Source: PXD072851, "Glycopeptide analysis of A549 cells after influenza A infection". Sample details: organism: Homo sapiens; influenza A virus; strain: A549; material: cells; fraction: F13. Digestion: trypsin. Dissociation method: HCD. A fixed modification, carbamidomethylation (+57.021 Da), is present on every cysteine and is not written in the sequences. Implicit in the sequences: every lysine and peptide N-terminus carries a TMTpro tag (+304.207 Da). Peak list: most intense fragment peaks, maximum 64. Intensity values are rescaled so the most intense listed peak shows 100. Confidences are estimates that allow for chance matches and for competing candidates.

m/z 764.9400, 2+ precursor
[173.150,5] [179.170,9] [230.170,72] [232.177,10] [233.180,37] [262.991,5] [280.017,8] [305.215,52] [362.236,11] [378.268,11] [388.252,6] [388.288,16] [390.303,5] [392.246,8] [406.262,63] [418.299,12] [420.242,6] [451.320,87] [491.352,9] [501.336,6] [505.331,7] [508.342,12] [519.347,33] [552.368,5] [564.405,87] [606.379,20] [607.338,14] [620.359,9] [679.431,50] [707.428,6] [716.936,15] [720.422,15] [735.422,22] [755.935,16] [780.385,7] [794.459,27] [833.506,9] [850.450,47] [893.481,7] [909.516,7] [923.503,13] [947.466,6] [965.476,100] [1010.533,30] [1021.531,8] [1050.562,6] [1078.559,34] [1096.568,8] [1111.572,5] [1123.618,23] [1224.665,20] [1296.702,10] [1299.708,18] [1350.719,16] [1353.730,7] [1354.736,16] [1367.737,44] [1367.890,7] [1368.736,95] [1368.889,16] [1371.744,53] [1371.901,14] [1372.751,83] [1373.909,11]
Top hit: TLSEDDLK (firm)
Modifications: only the fixed ones
Molecular formula: C54[13C]14H115N11[15N]4O23
Theoretical neutral mass: 1527.8641 Da
Matched intensity: 50%
Backbone bonds with an ion: 7 of 7
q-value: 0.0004
Source protein: Myosin light chain kinase, smooth muscle (MYLK, Q15746)
Residues: 909-916
Protein's organism: Homo sapiens
Residues whose order the peaks leave open: none
Ion assignments:
tag ion: 305.22
a1+: 378.27
b1+: 406.26
y1+: 451.32
a2+: 491.35
b2-H2O+: 501.34
b2+: 519.35
y2+: 564.41
b3+: 606.38
y3+: 679.43
a4+: 707.43
b4+: 735.42
prec-H2O++: 755.94
y4+: 794.46
b5+: 850.45
y5+: 923.50
b6-H2O+: 947.47
b6+: 965.48
y6+: 1010.53
a7+: 1050.56
b7+: 1078.56
y7+: 1123.62